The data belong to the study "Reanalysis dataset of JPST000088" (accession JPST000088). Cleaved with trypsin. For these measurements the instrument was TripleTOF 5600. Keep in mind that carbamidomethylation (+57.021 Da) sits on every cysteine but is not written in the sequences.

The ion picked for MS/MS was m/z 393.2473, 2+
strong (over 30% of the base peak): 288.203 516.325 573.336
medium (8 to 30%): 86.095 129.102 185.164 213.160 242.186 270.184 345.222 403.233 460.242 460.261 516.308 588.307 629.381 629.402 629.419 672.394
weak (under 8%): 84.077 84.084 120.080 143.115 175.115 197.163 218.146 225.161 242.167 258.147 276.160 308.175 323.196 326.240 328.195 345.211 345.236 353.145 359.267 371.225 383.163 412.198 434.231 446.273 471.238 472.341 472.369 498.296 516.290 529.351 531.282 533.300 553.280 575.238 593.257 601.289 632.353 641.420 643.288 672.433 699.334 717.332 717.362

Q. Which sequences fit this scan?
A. LVIDGLR
Certainty: highly likely
Competing matches: IVIDGLR [less likely]

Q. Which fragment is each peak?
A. Imm-L/I (86.095), y1 (175.115), a2 (185.164), b2 (213.160), y2 (288.203), b3 (326.240), y3-NH3 (328.195), y3 (345.222), y4 (460.261), b5 (498.296), y5 (573.336), y6 (672.394)

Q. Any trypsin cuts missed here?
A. None were missed.

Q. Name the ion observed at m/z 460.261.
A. Ion y4 is the peak at m/z 460.261: the last 4 residues (DGLR), charge 1+.